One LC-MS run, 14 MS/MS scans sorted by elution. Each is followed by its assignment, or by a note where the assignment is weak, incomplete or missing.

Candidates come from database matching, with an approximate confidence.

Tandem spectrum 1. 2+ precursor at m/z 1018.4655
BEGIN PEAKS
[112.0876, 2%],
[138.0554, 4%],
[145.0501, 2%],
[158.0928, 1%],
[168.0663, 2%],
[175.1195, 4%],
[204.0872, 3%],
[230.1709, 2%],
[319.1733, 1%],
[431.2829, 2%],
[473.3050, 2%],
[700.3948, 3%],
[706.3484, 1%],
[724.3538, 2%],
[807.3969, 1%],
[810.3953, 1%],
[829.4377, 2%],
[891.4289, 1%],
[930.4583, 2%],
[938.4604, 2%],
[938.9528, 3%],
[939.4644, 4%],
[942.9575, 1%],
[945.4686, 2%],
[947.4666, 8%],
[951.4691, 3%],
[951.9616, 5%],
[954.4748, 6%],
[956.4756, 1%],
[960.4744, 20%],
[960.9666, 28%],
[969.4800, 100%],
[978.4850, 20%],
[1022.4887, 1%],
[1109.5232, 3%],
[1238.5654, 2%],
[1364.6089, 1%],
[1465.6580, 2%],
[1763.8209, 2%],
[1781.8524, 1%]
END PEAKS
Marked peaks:
112.09 imm R-NH3
158.09 y1-NH3
175.12 y1
230.17 cleaved tag
319.17 y3
473.31 b2
700.39 b5-H3PO4
706.35 y8
724.35 b13-H3PO4^2
807.40 y9
810.40 b15-H3PO4^2
829.44 b6-H3PO4
969.48 parent-H3PO4^2
1022.49 y11
1109.52 y12
1238.57 y13
1364.61 y15-H3PO4
1465.66 y16-H3PO4
Matches:
1. (+229.16)-SRTGS(+79.97)ESSQTGASATSGR (probable, 85%)
2. (+229.16)-SRT(+79.97)GSESSQTGASATSGR (unlikely, 10%)
Localization is not certain.
PTMs: a TMT 6/10/11-plex tag on the N-terminus and phosphorylation on S5; Matched intensity: 53%; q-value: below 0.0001; Protein: Eukaryotic translation initiation factor 4B (Eif4b, Q8BGD9); Location: 418-435; Observed mass: 2034.916 Da

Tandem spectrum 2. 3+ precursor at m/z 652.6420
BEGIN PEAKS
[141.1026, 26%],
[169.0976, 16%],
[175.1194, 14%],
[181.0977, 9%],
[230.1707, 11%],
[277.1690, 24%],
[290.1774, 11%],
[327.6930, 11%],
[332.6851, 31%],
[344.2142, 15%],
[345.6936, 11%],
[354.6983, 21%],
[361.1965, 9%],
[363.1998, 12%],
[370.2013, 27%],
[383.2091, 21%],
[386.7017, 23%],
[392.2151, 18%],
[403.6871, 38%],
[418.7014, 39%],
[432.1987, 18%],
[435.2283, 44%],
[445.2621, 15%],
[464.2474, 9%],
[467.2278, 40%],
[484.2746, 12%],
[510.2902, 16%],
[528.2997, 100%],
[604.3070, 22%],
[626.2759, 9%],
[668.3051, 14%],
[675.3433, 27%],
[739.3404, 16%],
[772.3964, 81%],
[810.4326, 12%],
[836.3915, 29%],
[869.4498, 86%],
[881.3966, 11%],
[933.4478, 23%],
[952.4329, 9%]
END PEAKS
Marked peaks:
175.12 y1
230.17 cleaved tag
344.21 b1
363.20 y3
386.70 y8-CH4SO^2
418.70 y8^2
435.23 y9-CH4SO^2
445.26 b2
464.25 y4
467.23 y9^2
528.30 b3-H3PO4
604.31 y6-CH4SO
626.28 b3
668.31 y6
675.34 y7-CH4SO
739.34 y7
772.40 y8-CH4SO
836.39 y8
869.45 y9-CH4SO
881.40 b6
933.45 y9
952.43 b7
Matches:
1. (+229.16)-NTT(+79.97)PTGAAPPAGM(+15.99)TSTR (probable, 95%)
PTMs: a TMT 6/10/11-plex tag on the N-terminus, phosphorylation on T3 and oxidation on M13; Matched intensity: 66%; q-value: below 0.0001; Protein: Microtubule-associated protein 4 (Map4, P27546); Location: 845-861; Observed mass: 1954.904 Da

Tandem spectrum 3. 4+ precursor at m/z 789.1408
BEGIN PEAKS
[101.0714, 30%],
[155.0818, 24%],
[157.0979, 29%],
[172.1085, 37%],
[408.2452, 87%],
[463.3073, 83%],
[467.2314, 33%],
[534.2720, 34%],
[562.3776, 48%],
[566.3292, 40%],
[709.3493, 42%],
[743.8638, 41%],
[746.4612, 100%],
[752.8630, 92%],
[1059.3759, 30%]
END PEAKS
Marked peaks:
101.07 imm Q
155.08 int GP
408.25 y6-H3PO4^2
463.31 y2
534.27 y8^2
562.38 y3
566.33 b4
746.46 y5
Matches:
1. (+229.16)-GAHAHSGPTSAGSSSVPSPGQPGS(+79.97)PSVSK(+229.16) (possible, 50%)
2. none of these (possible, 50%)
Observed mass: 3152.534 Da

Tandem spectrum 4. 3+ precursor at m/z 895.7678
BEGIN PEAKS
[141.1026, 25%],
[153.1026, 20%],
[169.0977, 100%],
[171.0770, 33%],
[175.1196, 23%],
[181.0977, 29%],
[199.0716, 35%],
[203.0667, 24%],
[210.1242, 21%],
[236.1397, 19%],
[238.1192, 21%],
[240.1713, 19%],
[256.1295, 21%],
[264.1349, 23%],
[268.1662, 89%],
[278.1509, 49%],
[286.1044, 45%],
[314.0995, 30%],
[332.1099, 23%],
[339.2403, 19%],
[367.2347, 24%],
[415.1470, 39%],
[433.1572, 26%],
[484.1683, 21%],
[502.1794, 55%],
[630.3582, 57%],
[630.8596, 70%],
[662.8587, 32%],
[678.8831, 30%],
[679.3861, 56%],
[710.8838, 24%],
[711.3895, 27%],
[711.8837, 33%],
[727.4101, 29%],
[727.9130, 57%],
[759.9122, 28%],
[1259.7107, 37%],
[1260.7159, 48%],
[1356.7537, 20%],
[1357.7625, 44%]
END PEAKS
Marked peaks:
175.12 y1
199.07 b2-H2O
314.10 b3-H2O
332.11 b3
415.15 b4-H2O
433.16 b4
502.18 b5-H2O
678.88 y10-CH4SO^2
710.88 y10^2
711.39 y10^2 isotope
1259.71 y9-CH4SO
1260.72 y9-CH4SO isotope
1356.75 y10-CH4SO
Matches:
1. (+42.01)-SSDTSPAVVTT(+79.97)PPPPSM(+15.99)PHK(+229.16)ER (unlikely, 30%)
2. (+42.01)-SSDTSPAVVT(+79.97)TPPPPSM(+15.99)PHK(+229.16)ER (unlikely, 15%)
3. (+42.01)-SSDTS(+79.97)PAVVTTPPPPSM(+15.99)PHK(+229.16)ER (unlikely, 10%)
4. none of these (possible, 45%)
Localization is not certain.
Observed mass: 2684.282 Da

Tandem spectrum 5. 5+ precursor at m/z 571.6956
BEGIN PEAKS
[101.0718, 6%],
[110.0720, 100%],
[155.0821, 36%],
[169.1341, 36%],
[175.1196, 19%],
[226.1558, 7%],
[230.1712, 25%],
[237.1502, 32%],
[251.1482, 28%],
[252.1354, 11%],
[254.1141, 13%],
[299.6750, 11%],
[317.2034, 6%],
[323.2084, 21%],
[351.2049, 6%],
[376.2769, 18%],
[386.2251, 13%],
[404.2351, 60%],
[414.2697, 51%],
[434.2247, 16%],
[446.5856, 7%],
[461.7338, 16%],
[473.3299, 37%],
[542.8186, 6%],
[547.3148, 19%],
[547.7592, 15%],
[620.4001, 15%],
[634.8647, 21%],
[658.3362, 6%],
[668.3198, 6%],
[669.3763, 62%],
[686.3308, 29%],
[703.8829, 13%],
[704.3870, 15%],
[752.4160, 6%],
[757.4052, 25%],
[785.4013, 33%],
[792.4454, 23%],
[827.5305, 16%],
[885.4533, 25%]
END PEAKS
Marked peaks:
101.07 imm Q
175.12 y1
230.17 cleaved tag
252.14 int PGP
317.20 b1
351.20 int PGPV
386.23 b2-H2O
404.24 b2
414.27 y5^2
542.82 y7^2
634.86 y9^2
669.38 b5
752.42 b6-H2O
785.40 y20^3
827.53 y5
885.45 b7
Matches:
1. (+229.16)-SSPPATDPGPVPSS(+79.97)PSQEPPTK(+229.16)R (likely, 70%)
2. (+229.16)-SSPPATDPGPVPS(+79.97)SPSQEPPTK(+229.16)R (unlikely, 15%)
3. none of these (unlikely, 15%)
Localization is not certain.
Protein: UBX domain-containing protein 1 (Ubxn1, Q922Y1); Location: 187-209; Observed mass: 2853.442 Da

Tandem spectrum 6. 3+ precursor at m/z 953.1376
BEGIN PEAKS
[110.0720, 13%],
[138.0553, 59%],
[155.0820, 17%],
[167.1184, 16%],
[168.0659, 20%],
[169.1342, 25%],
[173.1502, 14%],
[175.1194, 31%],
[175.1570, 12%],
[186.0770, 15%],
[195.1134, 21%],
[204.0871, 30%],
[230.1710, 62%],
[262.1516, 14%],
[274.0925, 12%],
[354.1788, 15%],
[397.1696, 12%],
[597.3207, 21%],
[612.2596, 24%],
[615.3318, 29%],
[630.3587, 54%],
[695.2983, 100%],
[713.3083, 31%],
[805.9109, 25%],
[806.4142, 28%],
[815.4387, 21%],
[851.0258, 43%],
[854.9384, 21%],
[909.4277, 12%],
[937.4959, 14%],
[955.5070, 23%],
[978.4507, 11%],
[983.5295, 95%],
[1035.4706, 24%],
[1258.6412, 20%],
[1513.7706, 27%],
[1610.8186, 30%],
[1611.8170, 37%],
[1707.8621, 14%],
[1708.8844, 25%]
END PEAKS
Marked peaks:
155.08 int GP
167.12 int PP-CO
175.12 y1
195.11 int PP
230.17 cleaved tag
262.15 y2
354.18 int PAGQ
397.17 b1
612.26 b4
615.33 b5-H3PO4
630.36 y6
695.30 b5-H2O
713.31 b5
805.91 y17^2
806.41 y17^2 isotope
815.44 y8
909.43 b7
955.51 b9-H3PO4
978.45 b8-H2O
983.53 y10
1035.47 b9-H2O
1258.64 y13
1513.77 y16
1610.82 y17
1611.82 y17 isotope
1707.86 y18
Matches:
1. (+229.16)-S(+79.97)SGATPVSGPPPPSASSTPAGQPTAVSR (likely, 80%)
2. (+229.16)-SS(+79.97)GATPVSGPPPPSASSTPAGQPTAVSR (unlikely, 20%)
Localization is not certain.
Protein: SRC kinase signaling inhibitor 1 (Srcin1, Q9QWI6); Location: 687-714; Observed mass: 2856.391 Da

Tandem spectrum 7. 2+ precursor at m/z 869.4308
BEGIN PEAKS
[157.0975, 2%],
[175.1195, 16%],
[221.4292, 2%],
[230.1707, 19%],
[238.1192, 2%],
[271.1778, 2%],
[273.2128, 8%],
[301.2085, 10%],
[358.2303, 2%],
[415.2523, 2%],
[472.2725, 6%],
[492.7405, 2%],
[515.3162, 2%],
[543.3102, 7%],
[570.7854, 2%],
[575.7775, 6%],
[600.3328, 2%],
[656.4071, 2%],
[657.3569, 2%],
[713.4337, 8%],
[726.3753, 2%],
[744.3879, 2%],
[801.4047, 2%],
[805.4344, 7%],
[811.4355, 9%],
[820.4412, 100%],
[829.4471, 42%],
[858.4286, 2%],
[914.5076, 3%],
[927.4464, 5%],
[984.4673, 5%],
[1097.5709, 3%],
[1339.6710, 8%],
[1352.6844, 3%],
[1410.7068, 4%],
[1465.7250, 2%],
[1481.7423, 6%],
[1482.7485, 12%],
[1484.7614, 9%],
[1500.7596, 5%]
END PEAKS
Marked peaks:
175.12 y1
230.17 cleaved tag
271.18 y2-NH3
273.21 a1
301.21 b1
358.23 b2
415.25 b3
472.27 b4
515.32 a5
543.31 b5
600.33 b6
656.41 y6
657.36 b7
713.43 y7
726.38 b8-H2O
744.39 b8
801.40 b9
820.44 parent-H3PO4^2
858.43 b10
927.45 b11-H3PO4
984.47 b12-H3PO4
1097.57 y13-H3PO4
1339.67 y17-H3PO4
1352.68 b16-H3PO4
Matches:
1. (+229.16)-AGGGAGGSGGS(+79.97)GPSAILR (confident, 98%)
PTMs: a TMT 6/10/11-plex tag on the N-terminus and phosphorylation on S11; Matched intensity: 66%; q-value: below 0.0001; Protein: Voltage-dependent calcium channel gamma-8 subunit (Cacng8, Q8VHW2); Location: 244-261; Observed mass: 1736.847 Da

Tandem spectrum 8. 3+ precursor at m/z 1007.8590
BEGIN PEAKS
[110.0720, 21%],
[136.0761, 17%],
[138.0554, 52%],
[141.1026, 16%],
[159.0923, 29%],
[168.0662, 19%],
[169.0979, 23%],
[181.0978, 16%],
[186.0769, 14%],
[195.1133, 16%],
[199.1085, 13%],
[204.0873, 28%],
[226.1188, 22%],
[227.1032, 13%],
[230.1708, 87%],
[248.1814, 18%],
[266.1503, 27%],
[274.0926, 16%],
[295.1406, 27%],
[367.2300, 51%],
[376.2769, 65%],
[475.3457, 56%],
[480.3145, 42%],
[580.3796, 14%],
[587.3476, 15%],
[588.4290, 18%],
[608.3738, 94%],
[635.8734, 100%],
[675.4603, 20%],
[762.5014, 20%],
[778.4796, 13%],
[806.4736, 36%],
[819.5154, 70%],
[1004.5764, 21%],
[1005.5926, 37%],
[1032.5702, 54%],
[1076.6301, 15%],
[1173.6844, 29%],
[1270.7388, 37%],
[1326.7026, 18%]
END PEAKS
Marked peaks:
110.07 imm H
141.10 int PA-CO
159.09 imm W
169.10 int PA
181.10 int PT-H2O
195.11 int PP
199.11 int PT
226.12 int QP
227.10 int PE
230.17 cleaved tag
266.15 int PPA
367.23 b1
376.28 y1
475.35 y2
480.31 b2
580.38 a3
587.35 y9^2
588.43 y3
608.37 b3
635.87 y10^2
675.46 y4
762.50 y5
778.48 a5
806.47 b5
819.52 y6
1004.58 a7
1005.59 y7
1032.57 b7
1076.63 y8
1173.68 y9
1270.74 y10
1326.70 b10-H3PO4
Matches:
1. (+229.16)-HLQPTPEPQS(+79.97)PTEPPAWGSSIVK(+229.16) (probable, 90%)
2. (+229.16)-HLQPTPEPQSPT(+79.97)EPPAWGSSIVK(+229.16) (unlikely, 5%)
Localization is not certain.
PTMs: a TMT 6/10/11-plex tag on the N-terminus, phosphorylation on S10 and a TMT 6/10/11-plex tag on K23; Matched intensity: 85%; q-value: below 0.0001; Protein: DENN domain-containing protein 4C (Dennd4c, A6H8H2); Location: 962-984; Observed mass: 3020.555 Da

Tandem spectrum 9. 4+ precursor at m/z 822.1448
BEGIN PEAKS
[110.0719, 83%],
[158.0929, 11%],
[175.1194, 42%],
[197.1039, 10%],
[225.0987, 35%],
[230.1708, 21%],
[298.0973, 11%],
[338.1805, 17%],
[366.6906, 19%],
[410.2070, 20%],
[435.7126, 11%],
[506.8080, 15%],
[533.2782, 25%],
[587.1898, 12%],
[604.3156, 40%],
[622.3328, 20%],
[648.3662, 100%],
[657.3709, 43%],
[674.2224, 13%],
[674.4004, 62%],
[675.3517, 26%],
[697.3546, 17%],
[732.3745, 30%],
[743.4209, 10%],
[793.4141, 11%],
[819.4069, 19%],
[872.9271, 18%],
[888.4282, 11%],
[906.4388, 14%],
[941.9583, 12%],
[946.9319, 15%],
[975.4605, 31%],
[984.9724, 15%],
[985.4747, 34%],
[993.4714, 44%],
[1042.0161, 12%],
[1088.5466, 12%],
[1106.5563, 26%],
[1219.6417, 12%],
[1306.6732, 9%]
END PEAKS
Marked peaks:
110.07 imm H
158.09 y1-NH3
175.12 y1
197.10 int SH-CO
225.10 int SH
230.17 cleaved tag
298.10 int HC(+57.02)
338.18 int ISH
506.81 y9-H3PO4^2
533.28 b3
604.32 b4
648.37 y12-H3PO4^2
657.37 y6-NH3
674.40 y6
675.35 b5
697.35 y12^2
732.37 b6
743.42 y7-H3PO4
819.41 b7
872.93 y16-H3PO4^2
888.43 b8-H2O
906.44 b8
946.93 b17^2
975.46 b9-H2O
984.97 y18-H3PO4^2
985.47 y18-H3PO4^2 isotope
993.47 b9
1088.55 b10-H2O
1106.56 b10
1219.64 b11
1306.67 b12
Matches:
1. (+229.16)-SSEAAGSSSLISHC(+57.02)SSDPADRLS(+79.97)PFLAAR (confident, 99%)
PTMs: a TMT 6/10/11-plex tag on the N-terminus, carbamidomethylation on C14 and phosphorylation on S23; Matched intensity: 87%; Protein: TBC1 domain family member 24 (Tbc1d24, Q3UUG6); Location: 460-488; Observed mass: 3284.550 Da

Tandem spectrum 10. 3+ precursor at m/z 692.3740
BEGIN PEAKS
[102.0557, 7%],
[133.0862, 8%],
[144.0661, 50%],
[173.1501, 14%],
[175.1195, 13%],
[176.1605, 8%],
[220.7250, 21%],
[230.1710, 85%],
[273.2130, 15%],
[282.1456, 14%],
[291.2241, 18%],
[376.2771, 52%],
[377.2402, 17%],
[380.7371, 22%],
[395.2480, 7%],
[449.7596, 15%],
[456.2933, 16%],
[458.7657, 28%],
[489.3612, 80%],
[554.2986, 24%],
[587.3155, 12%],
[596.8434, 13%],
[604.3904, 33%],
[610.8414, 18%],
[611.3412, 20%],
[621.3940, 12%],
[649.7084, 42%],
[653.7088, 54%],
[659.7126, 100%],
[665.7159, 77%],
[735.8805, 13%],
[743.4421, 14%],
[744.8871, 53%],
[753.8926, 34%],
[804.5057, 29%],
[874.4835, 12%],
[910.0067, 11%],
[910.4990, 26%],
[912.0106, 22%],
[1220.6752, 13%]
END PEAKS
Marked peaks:
102.06 imm E
230.17 cleaved tag
376.28 y1
377.24 b1
380.74 b4^2
458.77 b6-H3PO4^2
489.36 y2
587.32 b8-H3PO4^2
604.39 y3
659.71 parent-H3PO4^3
743.44 b4-NH3
744.89 b11-H3PO4^2
804.51 y5
Matches:
1. (+229.16)-FLNRSS(+79.97)QESLDIK(+229.16) (likely, 65%)
2. (+229.16)-FLNRS(+79.97)SQESLDIK(+229.16) (unlikely, 30%)
Localization is not certain.
Protein: Ribosomal protein S6 kinase delta-1 (Rps6kc1, Q8BLK9); Location: 418-430; Observed mass: 2074.100 Da

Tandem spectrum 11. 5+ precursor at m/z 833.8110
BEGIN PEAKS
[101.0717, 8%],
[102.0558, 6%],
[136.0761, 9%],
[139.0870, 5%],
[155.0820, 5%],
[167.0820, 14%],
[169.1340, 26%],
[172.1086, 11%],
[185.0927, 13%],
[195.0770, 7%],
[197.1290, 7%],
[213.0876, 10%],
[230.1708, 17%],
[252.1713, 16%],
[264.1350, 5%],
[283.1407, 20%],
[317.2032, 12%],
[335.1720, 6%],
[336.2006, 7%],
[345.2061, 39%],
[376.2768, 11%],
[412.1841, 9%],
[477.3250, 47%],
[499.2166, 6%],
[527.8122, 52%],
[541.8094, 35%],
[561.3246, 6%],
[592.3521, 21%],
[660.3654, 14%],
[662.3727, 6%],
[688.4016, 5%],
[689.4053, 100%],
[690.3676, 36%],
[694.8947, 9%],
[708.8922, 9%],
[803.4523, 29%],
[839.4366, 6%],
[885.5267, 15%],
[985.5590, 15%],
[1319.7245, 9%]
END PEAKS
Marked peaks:
101.07 imm Q
102.06 imm E
155.08 int PG
167.08 int SP-H2O
169.13 int VP-CO
185.09 int SP
197.13 int VP
213.09 int PD
230.17 cleaved tag
283.14 int PGQ
317.20 b1
336.20 y4-H2O^2
345.21 y4^2
376.28 y1
412.18 int PGQE
477.33 y2
561.32 b3
592.35 y3
662.37 a4
689.41 y4
690.37 b4
803.45 b5
885.53 y6
985.56 b7-H3PO4
Matches:
1. (+229.16)-SPFEIIS(+79.97)PPASPPEM(+15.99)TGQRVPSAPGQES(+79.97)PVPDTK(+229.16) (possible, 45%)
2. (+229.16)-SPFEIIS(+79.97)PPAS(+79.97)PPEM(+15.99)TGQRVPSAPGQESPVPDTK(+229.16) (unlikely, 30%)
3. (+229.16)-SPFEIIS(+79.97)PPASPPEM(+15.99)TGQRVPS(+79.97)APGQESPVPDTK(+229.16) (unlikely, 5%)
4. none of these (unlikely, 20%)
Localization is not certain.
Protein: Microtubule-associated protein 1A (Map1a, Q9QYR6); Location: 1762-1795; Observed mass: 4164.019 Da

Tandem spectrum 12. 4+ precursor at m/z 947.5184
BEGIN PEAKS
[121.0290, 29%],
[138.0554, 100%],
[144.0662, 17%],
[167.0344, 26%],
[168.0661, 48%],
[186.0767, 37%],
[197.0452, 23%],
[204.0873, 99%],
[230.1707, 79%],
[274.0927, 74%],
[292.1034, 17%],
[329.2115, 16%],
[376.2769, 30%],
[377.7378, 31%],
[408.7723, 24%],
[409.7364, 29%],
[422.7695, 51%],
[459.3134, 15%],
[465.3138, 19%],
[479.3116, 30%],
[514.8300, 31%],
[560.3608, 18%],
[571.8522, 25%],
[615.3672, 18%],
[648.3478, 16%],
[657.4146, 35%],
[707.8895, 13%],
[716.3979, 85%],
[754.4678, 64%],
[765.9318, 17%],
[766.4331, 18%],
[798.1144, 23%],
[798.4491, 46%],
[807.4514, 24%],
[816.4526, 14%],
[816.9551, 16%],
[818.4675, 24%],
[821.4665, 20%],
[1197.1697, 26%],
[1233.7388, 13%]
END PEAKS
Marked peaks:
230.17 cleaved tag
376.28 y1
377.74 y5-CH4SO^2
409.74 y5^2
422.77 b3^2
459.31 y2-CH4SO
479.31 b4^2
514.83 b5^2
560.36 y3-CH4SO
571.85 b6^2
615.37 b7^2
657.41 y4-CH4SO
707.89 b9-NH3^2
716.40 b9^2
754.47 y5-CH4SO
765.93 b10^2
766.43 b10^2 isotope
807.45 b11-H2O^2
816.45 b11^2
816.96 b11^2 isotope
818.47 y5
1233.74 y10-CH4SO
Matches:
1. (+229.16)-K(+229.16)QELANSSDVTLPDRPLS(+79.97)PPLTAPPTM(+15.99)K(+229.16) (likely, 65%)
2. (+229.16)-K(+229.16)QELANSSDVTLPDRPLSPPLT(+79.97)APPTM(+15.99)K(+229.16) (unlikely, 15%)
3. (+229.16)-K(+229.16)QELANSSDVT(+79.97)LPDRPLSPPLTAPPTM(+15.99)K(+229.16) (unlikely, 10%)
Localization is not certain.
Protein: Rap1 GTPase-activating protein 2 (Rap1gap2, Q5SVL6); Location: 9-36; Observed mass: 3786.044 Da

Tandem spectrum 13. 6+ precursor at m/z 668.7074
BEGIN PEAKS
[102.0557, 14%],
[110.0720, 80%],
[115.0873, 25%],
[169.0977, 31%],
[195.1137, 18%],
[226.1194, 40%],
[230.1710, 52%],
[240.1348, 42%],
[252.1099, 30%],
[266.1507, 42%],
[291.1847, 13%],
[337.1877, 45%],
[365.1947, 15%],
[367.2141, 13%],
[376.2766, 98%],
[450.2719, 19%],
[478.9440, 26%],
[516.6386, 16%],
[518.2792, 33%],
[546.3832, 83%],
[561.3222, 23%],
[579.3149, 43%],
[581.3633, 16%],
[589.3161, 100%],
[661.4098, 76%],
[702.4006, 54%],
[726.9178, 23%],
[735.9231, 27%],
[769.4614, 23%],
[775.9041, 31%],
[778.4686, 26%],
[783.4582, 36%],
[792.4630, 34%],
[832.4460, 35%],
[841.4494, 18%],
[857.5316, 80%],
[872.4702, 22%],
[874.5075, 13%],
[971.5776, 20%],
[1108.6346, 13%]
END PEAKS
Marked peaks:
102.06 imm E
110.07 imm H
169.10 int PA
195.11 int PP
226.12 int PQ
230.17 cleaved tag
240.13 int PAA
252.11 int HN
266.15 int PPA
337.19 int PPAA
365.19 int IHN
376.28 y1
450.27 int PPAAL
518.28 b3
546.38 y3
561.32 a4
579.31 int PPAALE
589.32 b4
661.41 y4
702.40 b5
735.92 b11-H3PO4^2
775.90 b11-H2O^2
792.46 b12-H3PO4^2
832.45 b12-H2O^2
841.45 b12^2
857.53 y6
872.47 b7-H3PO4
874.51 y14^2
971.58 y7
1108.63 y8
Matches:
1. (+229.16)-NSSAITS(+79.97)PK(+229.16)GSLPPAALEPQTTVIHNPVDGIK(+229.16) (likely, 65%)
2. (+229.16)-NSSAIT(+79.97)SPK(+229.16)GSLPPAALEPQTTVIHNPVDGIK(+229.16) (unlikely, 20%)
3. none of these (unlikely, 15%)
Localization is not certain.
Protein: Calcium/calmodulin-dependent protein kinase type II subunit beta (Camk2b, P28652); Location: 361-392; Observed mass: 4006.201 Da

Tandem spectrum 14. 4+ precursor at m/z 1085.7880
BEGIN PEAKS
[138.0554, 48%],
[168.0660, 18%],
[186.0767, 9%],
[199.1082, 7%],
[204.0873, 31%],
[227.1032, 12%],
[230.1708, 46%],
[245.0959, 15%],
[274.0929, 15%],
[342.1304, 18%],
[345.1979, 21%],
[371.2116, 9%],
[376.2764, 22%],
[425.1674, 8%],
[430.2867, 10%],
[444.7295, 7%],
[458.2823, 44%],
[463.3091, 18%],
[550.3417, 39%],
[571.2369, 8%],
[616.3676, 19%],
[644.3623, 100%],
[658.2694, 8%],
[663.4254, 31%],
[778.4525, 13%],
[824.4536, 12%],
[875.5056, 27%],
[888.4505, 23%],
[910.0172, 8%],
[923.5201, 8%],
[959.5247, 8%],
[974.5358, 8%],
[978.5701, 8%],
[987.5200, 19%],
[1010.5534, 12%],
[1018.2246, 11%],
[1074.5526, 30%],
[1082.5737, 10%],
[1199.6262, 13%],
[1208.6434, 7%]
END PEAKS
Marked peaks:
199.11 int PE-CO
227.10 int PE
230.17 cleaved tag
245.10 int PM(+15.99)
342.13 int PED
345.20 b1
376.28 y1
430.29 a2
458.28 b2
463.31 y2
550.34 y3
571.24 int PEDTQ
616.37 a3
644.36 b3
658.27 int PEDTQS
663.43 y4
778.45 y5
824.45 b5-CH4SO
875.51 y12^2
888.45 b5
910.02 y13-H3PO4^2
923.52 b6-CH4SO
959.52 a6
974.54 y14-H3PO4^2
978.57 y7
987.52 b6
1010.55 b7-CH4SO
1074.55 b7
1082.57 y16-H3PO4^2
1199.63 y18-H3PO4^2
Matches:
1. (+229.16)-DLWPM(+15.99)VSPEDTQSLSFSEES(+79.97)PSK(+229.16)ETSLDISSK(+229.16) (probable, 95%)
PTMs: a TMT 6/10/11-plex tag on the N-terminus, oxidation on M5, phosphorylation on S20, a TMT 6/10/11-plex tag on K23 and a TMT 6/10/11-plex tag on K32; Matched intensity: 79%; Protein: Microtubule-associated protein 1A (Map1a, Q9QYR6); Location: 1171-1202; Observed mass: 4339.123 Da

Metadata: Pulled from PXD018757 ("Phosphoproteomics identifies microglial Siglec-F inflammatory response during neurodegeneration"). Taxonomy: Mus musculus. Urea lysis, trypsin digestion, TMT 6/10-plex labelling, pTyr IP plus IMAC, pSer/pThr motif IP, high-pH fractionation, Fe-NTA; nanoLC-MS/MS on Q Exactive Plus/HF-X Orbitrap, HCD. Recorded for this sample: method: TMT labelled, phosphopeptide enrichment, LC-MS/MS. The digest was prepared with trypsin. The fragmentation method was HCD.